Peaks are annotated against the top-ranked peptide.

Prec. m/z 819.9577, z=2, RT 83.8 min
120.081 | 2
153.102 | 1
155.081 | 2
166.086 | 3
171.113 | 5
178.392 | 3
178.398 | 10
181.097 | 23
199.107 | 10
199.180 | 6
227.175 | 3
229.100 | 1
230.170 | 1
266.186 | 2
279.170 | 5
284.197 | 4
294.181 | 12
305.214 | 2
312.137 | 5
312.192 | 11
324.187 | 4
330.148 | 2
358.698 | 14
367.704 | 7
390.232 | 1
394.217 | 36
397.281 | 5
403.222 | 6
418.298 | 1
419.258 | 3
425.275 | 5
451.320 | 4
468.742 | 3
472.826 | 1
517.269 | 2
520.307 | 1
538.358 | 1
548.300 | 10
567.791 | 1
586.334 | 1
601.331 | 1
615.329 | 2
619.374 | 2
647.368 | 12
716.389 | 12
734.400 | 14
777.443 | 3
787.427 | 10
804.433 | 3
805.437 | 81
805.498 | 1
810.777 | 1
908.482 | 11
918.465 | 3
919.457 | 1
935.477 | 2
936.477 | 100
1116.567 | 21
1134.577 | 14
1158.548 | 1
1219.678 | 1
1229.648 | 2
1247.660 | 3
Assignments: 166.086 -> y1 +F; 279.170 -> y2 +L; 419.258 -> b1 +(+304.21)-N; 548.300 -> b2 +E; 647.368 -> b3 +V; 734.400 -> b4 +S; 805.437 -> b5 +A; 936.477 -> b6 +M; 1134.577 -> b8 +PT; 1247.660 -> b9 +L; 716.389 -> b4-H2O; 787.427 -> b5-H2O; 918.465 -> b6-H2O; 919.457 -> b6-NH3; 1116.567 -> b8-H2O; 1229.648 -> b9-H2O; 520.307 -> a2; 619.374 -> a3; 777.443 -> a5; 908.482 -> a6; 171.113 -> int(PT-CO); 181.097 -> int(PT-H2O); 199.107 -> int(PT); 199.180 -> int(LL-CO); 227.175 -> int(LL); 229.100 -> int(MP); 294.181 -> int(PTL-H2O); 312.137 -> int(MPT-H2O); 312.192 -> int(PTL); 330.148 -> int(MPT); 425.275 -> int(PTLL); 538.358 -> int(PTLLL); 120.081 -> imm F; 305.214 -> cleaved tag
Best match: (+304.21)-NEVSAMPTLLLF, high, 99%
Modifications: a TMTpro tag on the N-terminus; Formula: C69[13C]7H124N14[15N]2O21S; Monoisotopic mass: 1637.9023 Da; Share of listed intensity explained: 77%; Cleavages seen: 10 of 11; Order not fixed by the main ion series: P7-T8

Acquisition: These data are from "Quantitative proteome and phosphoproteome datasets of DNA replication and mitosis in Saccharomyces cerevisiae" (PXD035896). The sample is from Saccharomyces cerevisiae. Sample conditions: strain: W303; material: cells; genotype: wild type; medium: YEPD (yeast extract, peptone, glucose); method: TMT isobaric labelling. The protein sample was treated with trypsin for digestion. Frag. method: HCD.